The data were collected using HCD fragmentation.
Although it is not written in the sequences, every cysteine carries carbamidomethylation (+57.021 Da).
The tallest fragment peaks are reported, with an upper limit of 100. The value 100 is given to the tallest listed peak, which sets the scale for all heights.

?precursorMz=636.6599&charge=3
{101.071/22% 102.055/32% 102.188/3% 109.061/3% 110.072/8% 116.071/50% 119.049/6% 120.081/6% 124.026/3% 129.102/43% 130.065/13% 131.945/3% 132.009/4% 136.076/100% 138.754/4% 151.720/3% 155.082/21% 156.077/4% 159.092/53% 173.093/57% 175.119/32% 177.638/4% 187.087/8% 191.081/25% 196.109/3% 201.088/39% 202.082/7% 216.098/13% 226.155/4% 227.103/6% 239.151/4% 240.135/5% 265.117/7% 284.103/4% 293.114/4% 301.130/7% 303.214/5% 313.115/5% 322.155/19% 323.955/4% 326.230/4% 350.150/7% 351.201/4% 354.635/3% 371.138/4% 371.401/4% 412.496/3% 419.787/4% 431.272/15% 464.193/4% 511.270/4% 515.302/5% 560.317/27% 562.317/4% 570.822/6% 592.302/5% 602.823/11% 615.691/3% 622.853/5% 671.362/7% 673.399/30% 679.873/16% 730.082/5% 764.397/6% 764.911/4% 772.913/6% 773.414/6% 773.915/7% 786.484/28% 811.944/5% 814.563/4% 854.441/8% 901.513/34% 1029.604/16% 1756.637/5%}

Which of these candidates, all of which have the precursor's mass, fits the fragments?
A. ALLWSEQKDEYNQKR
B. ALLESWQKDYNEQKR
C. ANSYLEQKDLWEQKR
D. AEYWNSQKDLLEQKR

D fits best. Number of matched b and y ions: 3 for A, 4 for B, 4 for C and 14 for D.

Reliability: 99%
Fragment annotation:
136.08  immonium Y
173.09  a2
159.09  immonium W
201.09  b2
901.51  y7
102.06  immonium E
175.12  y1
673.40  y5
786.48  y6
560.32  y4
101.07  immonium Q
322.16  int YW-CO
679.87  y11++
1029.60  y8
431.27  y3
216.10  int SQ
854.44  y13++
773.92  y12++ 2nd isotope
671.36  y11-NH3++
202.08  int NS
265.12  int EY-CO
301.13  int WN
350.15  int YW
570.82  y9-NH3++
773.41  y12++ isotope
772.91  y12++
764.40  y12-NH3++
622.85  y10++
303.21  y2
515.30  y8++
464.19  int YWN
293.11  int EY